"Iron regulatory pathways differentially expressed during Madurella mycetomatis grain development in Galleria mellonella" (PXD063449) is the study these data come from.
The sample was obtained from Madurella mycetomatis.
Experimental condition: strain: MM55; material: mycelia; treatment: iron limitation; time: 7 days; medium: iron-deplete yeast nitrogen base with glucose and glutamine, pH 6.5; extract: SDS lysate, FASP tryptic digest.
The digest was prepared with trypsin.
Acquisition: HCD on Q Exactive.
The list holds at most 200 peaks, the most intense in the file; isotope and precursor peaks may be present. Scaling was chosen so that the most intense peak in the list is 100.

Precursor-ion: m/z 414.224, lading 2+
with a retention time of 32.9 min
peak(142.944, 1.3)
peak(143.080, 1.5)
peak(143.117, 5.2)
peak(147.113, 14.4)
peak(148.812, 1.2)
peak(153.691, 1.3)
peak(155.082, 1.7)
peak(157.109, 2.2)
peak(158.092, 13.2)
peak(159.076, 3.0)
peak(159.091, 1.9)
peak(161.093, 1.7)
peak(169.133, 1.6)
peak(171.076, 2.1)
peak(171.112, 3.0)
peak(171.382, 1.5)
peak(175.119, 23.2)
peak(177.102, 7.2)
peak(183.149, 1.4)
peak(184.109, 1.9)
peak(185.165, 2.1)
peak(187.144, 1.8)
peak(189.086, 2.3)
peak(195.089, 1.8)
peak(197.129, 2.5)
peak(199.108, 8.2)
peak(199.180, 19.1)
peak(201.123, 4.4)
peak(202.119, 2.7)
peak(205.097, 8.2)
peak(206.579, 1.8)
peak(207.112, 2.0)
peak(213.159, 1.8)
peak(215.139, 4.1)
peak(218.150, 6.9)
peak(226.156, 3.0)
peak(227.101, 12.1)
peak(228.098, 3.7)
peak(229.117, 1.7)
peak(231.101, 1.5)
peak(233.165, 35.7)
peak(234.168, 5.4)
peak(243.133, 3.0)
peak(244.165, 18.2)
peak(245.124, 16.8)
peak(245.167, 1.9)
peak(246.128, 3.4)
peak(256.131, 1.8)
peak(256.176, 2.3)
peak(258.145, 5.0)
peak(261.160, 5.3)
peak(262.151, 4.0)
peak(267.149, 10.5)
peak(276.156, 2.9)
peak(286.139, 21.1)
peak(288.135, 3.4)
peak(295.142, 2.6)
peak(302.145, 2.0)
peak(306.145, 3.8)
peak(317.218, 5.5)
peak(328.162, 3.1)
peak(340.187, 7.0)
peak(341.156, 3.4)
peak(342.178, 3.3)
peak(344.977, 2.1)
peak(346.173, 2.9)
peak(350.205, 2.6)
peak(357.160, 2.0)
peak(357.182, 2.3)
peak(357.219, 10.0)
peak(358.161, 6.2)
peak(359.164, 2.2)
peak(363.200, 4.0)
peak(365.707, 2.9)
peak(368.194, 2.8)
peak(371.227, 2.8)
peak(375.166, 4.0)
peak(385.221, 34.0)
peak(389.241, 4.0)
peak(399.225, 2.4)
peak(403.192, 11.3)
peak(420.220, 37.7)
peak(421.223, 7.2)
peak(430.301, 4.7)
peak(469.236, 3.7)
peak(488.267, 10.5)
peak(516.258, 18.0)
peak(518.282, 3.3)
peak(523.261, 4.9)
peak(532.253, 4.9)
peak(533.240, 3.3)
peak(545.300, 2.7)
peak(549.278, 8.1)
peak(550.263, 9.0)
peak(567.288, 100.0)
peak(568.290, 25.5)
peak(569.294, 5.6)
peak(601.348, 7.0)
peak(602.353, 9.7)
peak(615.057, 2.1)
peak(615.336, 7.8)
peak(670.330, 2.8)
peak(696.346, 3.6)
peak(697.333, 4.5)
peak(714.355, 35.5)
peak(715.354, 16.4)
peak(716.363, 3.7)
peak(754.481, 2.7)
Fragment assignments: 567.288 is y5+, 420.220 is y4+, 233.165 is a2+, 714.355 is y6+, 568.290 is y5+ isotope, 175.119 is y1+, 245.124 is y2-NH3+, 715.354 is y6+ isotope, 158.092 is y1-NH3+, 403.192 is y4-NH3+, 267.149 is int. FF-CO, 550.263 is y5-NH3+, 205.097 is int. FG, 549.278 is y5-H2O+, 177.102 is int. FG-CO, 421.223 is y4+ isotope, 569.294 is y5+ 2nd isotope, 234.168 is a2+ isotope, 261.160 is b2+, 697.333 is y6-NH3+, 363.200 is y3+, 262.151 is y2+, 306.145 is int. FGT, 716.363 is y6+ 2nd isotope, 696.346 is y6-H2O+, 246.128 is y2-NH3+ isotope, 288.135 is int. FGT-H2O, 159.076 is int. GT, 346.173 is y3-NH3+, 295.142 is int. FF, 189.086 is int. TS, 157.109 is y1-H2O+, 171.076 is int. TS-H2O, 161.093 is int. TS-CO
Interpretation: IFFGTSR
Certainty: secure
Formula: C39H58N10O10 | Intensity explained: 54% | Bonds covered: 6 of 6 | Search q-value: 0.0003 | Source protein: Voltage-gated potassium channel subunit beta (MMYC01_203403, A0A175WAC4) | Protein positions: 98-104 | Taxon: Madurella mycetomatis | Order taken from the database: none